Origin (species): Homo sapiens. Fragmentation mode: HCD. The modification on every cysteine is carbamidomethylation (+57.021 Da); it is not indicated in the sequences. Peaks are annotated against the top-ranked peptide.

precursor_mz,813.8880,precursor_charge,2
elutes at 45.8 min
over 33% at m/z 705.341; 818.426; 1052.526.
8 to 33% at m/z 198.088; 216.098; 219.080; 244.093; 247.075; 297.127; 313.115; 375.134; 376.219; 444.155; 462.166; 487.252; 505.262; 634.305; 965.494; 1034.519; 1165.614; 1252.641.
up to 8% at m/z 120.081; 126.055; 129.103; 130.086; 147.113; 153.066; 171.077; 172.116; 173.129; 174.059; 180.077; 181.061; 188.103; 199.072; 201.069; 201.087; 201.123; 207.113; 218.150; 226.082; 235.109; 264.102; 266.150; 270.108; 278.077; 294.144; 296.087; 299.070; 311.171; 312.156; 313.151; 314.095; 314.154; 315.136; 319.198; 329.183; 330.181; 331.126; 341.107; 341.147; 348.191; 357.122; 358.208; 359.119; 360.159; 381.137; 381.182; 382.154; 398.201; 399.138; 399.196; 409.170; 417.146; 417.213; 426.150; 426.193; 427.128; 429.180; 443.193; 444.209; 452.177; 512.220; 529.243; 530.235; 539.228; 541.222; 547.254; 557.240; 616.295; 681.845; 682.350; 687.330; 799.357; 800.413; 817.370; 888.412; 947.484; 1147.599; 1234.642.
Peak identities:
147.113: y1
218.150: y2
319.198: y3
376.219: y4
505.262: y5
634.305: y6
705.341: y7
818.426: y8
965.494: y9
1052.526: y10
1165.614: y11
1252.641: y12
247.075: b2
375.134: b3
462.166: b4
129.103: y1-H2O
130.086: y1-NH3
201.123: y2-NH3
358.208: y4-H2O
487.252: y5-H2O
616.295: y6-H2O
687.330: y7-H2O
800.413: y8-H2O
947.484: y9-H2O
1034.519: y10-H2O
1147.599: y11-H2O
1234.642: y12-H2O
681.845: y13-H2O++
357.122: b3-H2O
444.155: b4-H2O
557.240: b5-H2O
219.080: a2
188.103: QS-CO internal
198.088: QS-H2O internal
201.087: AE internal
207.113: SF-CO internal
216.098: QS internal
235.109: SF internal
244.093: DQ internal
311.171: QSI-H2O internal
313.115: DQS-H2O internal
329.183: QSI internal
330.181: ISF-H2O internal
331.126: DQS internal
348.191: ISF internal
444.209: DQSI internal
120.081: imm. F
682.350: y13-H2O++ iso1
Best match: MDQSISFLAEEGTAK [99%]
Molecular formula: C69H111N17O26S
Theoretical neutral mass: 1625.7607 Da
Mass error: +0.5 ppm
Explained intensity: 77%
Bonds covered: 13 of 14
Protein match: N-acetylgalactosamine kinase (GALK2, Q01415)
Position in protein: 189-203
Taxon: Homo sapiens
Residues the ladder does not order: M1-D2